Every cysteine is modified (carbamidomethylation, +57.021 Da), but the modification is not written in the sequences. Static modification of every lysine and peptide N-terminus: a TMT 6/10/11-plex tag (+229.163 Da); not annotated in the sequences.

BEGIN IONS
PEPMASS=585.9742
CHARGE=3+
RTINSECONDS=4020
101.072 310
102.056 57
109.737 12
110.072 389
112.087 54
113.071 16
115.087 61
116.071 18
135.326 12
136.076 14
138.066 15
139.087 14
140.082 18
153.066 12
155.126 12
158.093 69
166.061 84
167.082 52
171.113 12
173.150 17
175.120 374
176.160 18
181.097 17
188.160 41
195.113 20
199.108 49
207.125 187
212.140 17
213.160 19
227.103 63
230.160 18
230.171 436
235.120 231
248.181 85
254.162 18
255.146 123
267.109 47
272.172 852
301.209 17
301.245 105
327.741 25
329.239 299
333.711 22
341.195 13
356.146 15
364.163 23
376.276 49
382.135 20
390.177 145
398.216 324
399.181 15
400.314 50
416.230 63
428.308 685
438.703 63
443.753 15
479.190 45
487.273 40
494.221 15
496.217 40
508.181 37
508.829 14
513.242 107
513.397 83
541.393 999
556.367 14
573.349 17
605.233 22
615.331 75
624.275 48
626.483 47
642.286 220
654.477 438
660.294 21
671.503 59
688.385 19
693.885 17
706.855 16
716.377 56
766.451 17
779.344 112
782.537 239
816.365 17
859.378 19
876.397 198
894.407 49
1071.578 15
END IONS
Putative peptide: VVIIQPHEDGS[+79.9663]PR
Estimated confidence: confident
Next best: none
Molecular formula: C71[13C]4H124N20[15N]O25P; Explained intensity: 83%; Cleavages seen: 9 of 12; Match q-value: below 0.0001; Protein's organism: Mus musculus; Observed mass: 1754.901 Da
Fragment ions:
175.120	y1
272.172	y2
329.239	b1
428.308	b2
541.393	b3
654.477	b4
782.537	b5
508.829	b7^2+
573.349	b8^2+
158.093	y1-NH3
254.162	y2-H2O
255.146	y2-NH3
341.195	y3-H3PO4
398.216	y4-H3PO4
513.242	y5-H3PO4
642.286	y6-H3PO4
779.344	y7-H3PO4
390.177	y7-H3PO4^2+
876.397	y8-H3PO4
438.703	y8-H3PO4^2+
693.885	b11-H3PO4^2+
301.245	a1
400.314	a2
513.397	a3
626.483	a4
207.125	internal PH-CO
213.160	internal VI
235.120	internal PH
267.109	internal HE
364.163	internal PHE
382.135	internal HED
479.190	internal PHED
101.072	imm Q
102.056	imm E
110.072	imm H
112.087	imm R-NH3
230.171	cleaved tag

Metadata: The sample comes from Mus musculus. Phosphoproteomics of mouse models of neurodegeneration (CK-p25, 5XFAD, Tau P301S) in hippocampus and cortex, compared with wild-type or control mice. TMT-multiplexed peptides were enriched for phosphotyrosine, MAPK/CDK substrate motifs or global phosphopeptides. The sample: method: TMT labelled, phosphopeptide enrichment, LC-MS/MS. Protein digestion was performed with trypsin. Fragmentation | HCD.